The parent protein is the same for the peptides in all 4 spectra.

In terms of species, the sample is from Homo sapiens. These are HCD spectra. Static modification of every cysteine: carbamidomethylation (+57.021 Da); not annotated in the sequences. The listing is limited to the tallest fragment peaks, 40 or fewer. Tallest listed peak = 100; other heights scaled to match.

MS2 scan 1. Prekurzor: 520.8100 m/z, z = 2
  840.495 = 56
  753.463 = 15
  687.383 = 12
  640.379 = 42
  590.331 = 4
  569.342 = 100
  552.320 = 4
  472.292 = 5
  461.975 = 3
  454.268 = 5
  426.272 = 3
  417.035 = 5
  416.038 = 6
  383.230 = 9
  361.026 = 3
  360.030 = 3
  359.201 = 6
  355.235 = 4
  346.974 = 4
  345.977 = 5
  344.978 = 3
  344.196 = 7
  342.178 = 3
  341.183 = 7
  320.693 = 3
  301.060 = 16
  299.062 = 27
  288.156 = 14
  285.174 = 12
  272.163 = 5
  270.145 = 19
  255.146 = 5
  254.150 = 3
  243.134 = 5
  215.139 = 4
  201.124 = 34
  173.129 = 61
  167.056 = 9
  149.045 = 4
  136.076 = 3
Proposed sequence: SLSLAPLSPR
P(correct): 0.99
Ion assignments: 173.129 = a2, 201.124 = b2, 254.150 = int SLA-H2O, 255.146 = y2-NH3, 270.145 = b3-H2O, 272.163 = int SLA, 285.174 = y5^2, 288.156 = b3, 320.693 = y6^2, 342.178 = y3-NH3, 359.201 = y3, 383.230 = b4-H2O, 454.268 = b5-H2O, 472.292 = y4, 552.320 = y5-NH3, 569.342 = y5, 640.379 = y6, 753.463 = y7, 840.495 = y8

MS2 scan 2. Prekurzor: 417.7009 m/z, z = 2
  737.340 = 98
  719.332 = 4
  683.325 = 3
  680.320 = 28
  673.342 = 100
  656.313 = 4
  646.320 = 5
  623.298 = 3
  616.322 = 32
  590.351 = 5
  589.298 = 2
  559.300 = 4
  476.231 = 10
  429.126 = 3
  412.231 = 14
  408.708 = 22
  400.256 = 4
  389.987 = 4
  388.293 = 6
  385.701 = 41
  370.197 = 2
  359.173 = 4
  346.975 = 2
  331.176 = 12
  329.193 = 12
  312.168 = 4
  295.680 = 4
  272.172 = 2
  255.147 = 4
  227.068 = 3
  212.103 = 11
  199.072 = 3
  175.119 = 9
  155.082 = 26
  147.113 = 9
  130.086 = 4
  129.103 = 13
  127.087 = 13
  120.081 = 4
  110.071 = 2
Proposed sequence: PGGFM[Oxidation]GPR
P(correct): 0.99
Ion assignments: 120.081 = immonium F, 127.087 = a2, 155.082 = b2, 175.119 = y1, 212.103 = b3, 255.147 = y2-NH3, 272.172 = y2, 312.168 = y3-NH3, 329.193 = y3, 331.176 = a4, 359.173 = b4, 385.701 = parent-CH4SO^2, 412.231 = y4-CH4SO, 476.231 = y4, 559.300 = y5-CH4SO, 616.322 = y6-CH4SO, 623.298 = y5, 673.342 = y7-CH4SO, 680.320 = y6, 737.340 = y7

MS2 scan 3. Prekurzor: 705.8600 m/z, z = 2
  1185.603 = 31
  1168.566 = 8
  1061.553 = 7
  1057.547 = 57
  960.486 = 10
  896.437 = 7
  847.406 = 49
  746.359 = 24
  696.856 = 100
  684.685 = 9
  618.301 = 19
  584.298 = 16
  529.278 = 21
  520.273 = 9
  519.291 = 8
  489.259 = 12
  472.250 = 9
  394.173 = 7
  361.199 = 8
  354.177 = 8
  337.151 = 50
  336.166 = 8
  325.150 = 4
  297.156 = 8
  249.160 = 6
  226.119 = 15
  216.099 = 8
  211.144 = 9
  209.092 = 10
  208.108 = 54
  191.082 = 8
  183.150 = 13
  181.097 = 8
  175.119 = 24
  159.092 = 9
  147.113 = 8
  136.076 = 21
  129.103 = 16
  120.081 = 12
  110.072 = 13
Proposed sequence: QPQPLTQEQWR
P(correct): 0.99
Ion assignments: 159.092 = immonium W, 175.119 = y1, 183.150 = int PL-CO, 208.108 = b2-H2O, 209.092 = b2-NH3, 211.144 = int PL, 226.119 = b2, 336.166 = b3-H2O, 337.151 = b3-NH3, 354.177 = b3, 361.199 = y2, 489.259 = y3, 520.273 = y8-H2O^2, 529.278 = y8^2, 584.298 = y9-H2O^2, 618.301 = y4, 696.856 = parent-H2O^2, 746.359 = y5, 847.406 = y6, 960.486 = y7, 1057.547 = y8, 1168.566 = y9-NH3, 1185.603 = y9

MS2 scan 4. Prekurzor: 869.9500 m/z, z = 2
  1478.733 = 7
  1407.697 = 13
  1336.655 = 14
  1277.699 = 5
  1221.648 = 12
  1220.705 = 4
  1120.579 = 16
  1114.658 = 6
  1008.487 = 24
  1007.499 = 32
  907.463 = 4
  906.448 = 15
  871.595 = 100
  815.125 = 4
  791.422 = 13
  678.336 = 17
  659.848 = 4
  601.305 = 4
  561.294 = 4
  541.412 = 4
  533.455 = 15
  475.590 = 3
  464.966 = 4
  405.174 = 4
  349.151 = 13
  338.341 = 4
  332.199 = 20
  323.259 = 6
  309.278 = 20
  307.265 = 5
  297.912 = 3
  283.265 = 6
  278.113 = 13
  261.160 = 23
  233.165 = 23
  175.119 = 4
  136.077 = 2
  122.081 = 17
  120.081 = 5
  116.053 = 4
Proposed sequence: IFAADTLTDLSMWVR
P(correct): 0.99
Ion assignments: 120.081 = immonium F, 175.119 = y1, 233.165 = a2, 261.160 = b2, 332.199 = b3, 405.174 = int FAAD, 601.305 = b6-H2O, 678.336 = y5, 791.422 = y6, 906.448 = y7, 1007.499 = y8, 1120.579 = y9, 1336.655 = y11, 1407.697 = y12, 1478.733 = y13

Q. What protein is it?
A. Connector enhancer of kinase suppressor of ras 1 (CNKSR1, Q969H4).

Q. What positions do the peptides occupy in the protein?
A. SLSLAPLSPR (307-316), PGGFMGPR (416-423), IFAADTLTDLSMWVR (481-495), QPQPLTQEQWR (594-604).

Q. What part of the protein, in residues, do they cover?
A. They cover 6% of the protein, 44 of its 720 residues.